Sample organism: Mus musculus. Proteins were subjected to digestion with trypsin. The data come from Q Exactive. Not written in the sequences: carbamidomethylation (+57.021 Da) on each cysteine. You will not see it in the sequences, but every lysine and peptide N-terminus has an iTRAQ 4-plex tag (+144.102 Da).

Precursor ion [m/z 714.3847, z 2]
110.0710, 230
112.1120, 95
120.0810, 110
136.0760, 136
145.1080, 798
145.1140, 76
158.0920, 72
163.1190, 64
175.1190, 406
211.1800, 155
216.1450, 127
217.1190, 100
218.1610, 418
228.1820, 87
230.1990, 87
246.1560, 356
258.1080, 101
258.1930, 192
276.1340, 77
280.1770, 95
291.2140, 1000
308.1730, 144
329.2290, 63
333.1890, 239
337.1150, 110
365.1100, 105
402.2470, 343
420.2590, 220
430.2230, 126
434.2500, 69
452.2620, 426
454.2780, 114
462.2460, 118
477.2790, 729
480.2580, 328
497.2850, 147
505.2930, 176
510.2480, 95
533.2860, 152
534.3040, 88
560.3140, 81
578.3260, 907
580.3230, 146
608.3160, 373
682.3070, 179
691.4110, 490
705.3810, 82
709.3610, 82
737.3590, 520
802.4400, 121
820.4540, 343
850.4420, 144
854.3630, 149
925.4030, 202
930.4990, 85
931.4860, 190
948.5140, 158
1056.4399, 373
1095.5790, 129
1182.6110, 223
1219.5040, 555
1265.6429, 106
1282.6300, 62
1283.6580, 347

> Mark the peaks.
291.21 y(1) +K, 420.26 y(2) +E, 477.28 y(3) +G, 578.33 y(4) +T, 691.41 y(5) +L, 820.45 y(6) +E, 948.51 y(7) +Q, 1095.58 y(8) +F, 1182.61 y(9) +S, 246.16 b(1) +T, 333.19 b(2) +S, 480.26 b(3) +F, 608.32 b(4) +Q, 737.36 b(5) +E, 850.44 b(6) +L, 402.25 y(2)-H2O, 560.31 y(4)-H2O, 802.44 y(6)-H2O, 930.50 y(7)-H2O, 931.49 y(7)-NH3, 462.25 b(3)-H2O, 218.16 a(1), 452.26 a(3), 580.32 a(4), 709.36 a(5), 705.38 parent-H2O^2, 258.11 int(QE), 276.13 int(FQ), 120.08 imm(F), 145.11 whole tag

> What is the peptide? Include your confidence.
TSFQELTGEK
Probability: 0.99

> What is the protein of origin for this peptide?
Prostaglandin G/H synthase 1 (Ptgs1, P22437), residues 478 to 487.

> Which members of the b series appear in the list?
b1, b2, b3, b4, b5 and b6.